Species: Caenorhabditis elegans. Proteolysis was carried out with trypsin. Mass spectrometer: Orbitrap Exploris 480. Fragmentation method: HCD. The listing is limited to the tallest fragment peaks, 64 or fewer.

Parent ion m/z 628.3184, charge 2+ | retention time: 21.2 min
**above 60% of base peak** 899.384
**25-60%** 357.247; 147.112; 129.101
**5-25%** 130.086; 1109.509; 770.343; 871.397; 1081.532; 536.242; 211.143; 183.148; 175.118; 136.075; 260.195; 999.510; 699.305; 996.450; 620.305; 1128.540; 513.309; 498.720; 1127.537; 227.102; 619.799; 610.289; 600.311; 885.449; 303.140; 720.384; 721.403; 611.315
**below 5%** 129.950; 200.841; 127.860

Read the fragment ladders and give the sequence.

The uncharged mass of the precursor at m/z 628.3184 (2+) is 1254.622 Da.

The y series goes from the C-terminus, and its starting value is water plus a proton (19.018):
y1 147.112: +128.094 = K
y2 260.195: +113.083 = L/I
y3 357.247: +97.052 = P
y 720.384: +363.137 = a gap that this step does not resolve
Spacing between the final y ion and MH+: 535.25 = a gap that this step does not resolve

The b series goes from the N-terminus, and its starting value is a proton (1.007):
b 536.242: +535.235 = a gap that this step does not resolve
b 699.305: +163.063 = Y
b 770.343: +71.038 = A
b 899.384: +129.041 = E
b 1109.509: +210.125 = perhaps L/I + P (order unknown)
Whole peptide (MH+, less water) minus the last b ion: 128.11 = K

These steps get as far as <535.235>YAEPLK, leaving the gaps open. L = Leu or Ile.

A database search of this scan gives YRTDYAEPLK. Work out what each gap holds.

- YRTD: calculated 535.239, observed 535.235
Whole peptide: calculated 1254.624 Da, measured 1254.622.

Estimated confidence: confident
Ion assignments: 147.112 y1 +K, 260.195 y2 +L, 357.247 y3 +P, 720.384 y6 +YAE, 536.242 b4, 699.305 b5 +Y, 770.343 b6 +A, 899.384 b7 +E, 498.720 b8^2+ +P, 1109.509 b9 +L, 129.101 y1-H2O, 130.086 y1-NH3, 303.140 b2-NH3, 619.799 p-NH3^2+, 183.148 internal PL-CO, 211.143 internal PL, 227.102 internal EP, 136.075 imm Y, 620.305 p-NH3^2+ 13C